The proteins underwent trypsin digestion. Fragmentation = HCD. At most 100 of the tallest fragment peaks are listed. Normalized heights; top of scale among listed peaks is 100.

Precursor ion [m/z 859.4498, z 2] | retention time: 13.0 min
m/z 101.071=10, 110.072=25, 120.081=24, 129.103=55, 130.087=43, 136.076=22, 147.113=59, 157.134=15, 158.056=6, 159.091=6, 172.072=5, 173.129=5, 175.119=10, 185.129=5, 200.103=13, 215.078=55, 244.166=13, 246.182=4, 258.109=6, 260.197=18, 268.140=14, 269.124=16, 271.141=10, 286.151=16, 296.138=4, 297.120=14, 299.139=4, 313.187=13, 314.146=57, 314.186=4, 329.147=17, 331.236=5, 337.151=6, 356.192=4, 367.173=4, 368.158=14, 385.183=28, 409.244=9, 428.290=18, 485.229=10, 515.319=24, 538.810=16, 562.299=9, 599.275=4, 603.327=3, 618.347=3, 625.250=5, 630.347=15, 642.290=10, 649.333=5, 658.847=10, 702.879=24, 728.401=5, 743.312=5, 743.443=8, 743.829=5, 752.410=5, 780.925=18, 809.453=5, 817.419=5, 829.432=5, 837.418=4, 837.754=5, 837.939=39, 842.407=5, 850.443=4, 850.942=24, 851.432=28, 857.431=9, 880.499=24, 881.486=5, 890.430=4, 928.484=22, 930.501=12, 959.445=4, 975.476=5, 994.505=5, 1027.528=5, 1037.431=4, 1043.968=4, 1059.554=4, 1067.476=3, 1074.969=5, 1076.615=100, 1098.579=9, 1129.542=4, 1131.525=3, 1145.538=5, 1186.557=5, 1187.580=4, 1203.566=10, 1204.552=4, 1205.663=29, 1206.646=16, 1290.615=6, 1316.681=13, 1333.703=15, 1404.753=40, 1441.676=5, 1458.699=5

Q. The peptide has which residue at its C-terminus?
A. K, that is, lysine.

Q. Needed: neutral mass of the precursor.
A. That works out to 1716.885 Da: (m/z − 1.00728) × 2.

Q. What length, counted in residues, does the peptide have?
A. It contains 16 residues.

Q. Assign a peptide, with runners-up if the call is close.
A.
* [Carbamyl]-NGVAQEPVHLDSPAIK 0.99

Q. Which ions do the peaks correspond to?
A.
101.071 Q immonium
110.072 H immonium
129.103 y1-H2O
130.087 y1-NH3
147.113 y1
157.134 int. AI-CO
158.056 b1
185.129 int. AI
200.103 int. AQ
215.078 b2
258.109 int. QE
260.197 y2
286.151 a3
296.138 b3-H2O
297.120 b3-NH3
314.146 b3
329.147 int. AQE
331.236 y3
356.192 int. GVAQ
367.173 b4-H2O
368.158 b4-NH3
385.183 b4
428.290 y4
515.319 y5
538.810 y10^2
562.299 int. PVHLD
603.327 y11^2
625.250 b6-NH3
630.347 y6
642.290 b6
649.333 int. PVHLDS
658.847 y12-NH3^2
702.879 y13^2
743.443 y7
752.410 y14^2
780.925 y15^2
850.443 p-H2O^2
850.942 p-NH3^2
880.499 y8
975.476 b9
1076.615 y10
1186.557 b11-NH3
1203.566 b11
1205.663 y11
1290.615 b12
1316.681 y12-NH3
1333.703 y12
1404.753 y13
1441.676 b14-NH3
1458.699 b14

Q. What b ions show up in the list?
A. b1, b2, b3, b4, b6, b9, b11, b12 and b14.

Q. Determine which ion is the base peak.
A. For m/z 1076.615, the assignment is y10: the last 10 residues (PVHLDSPAIK), charge 1+.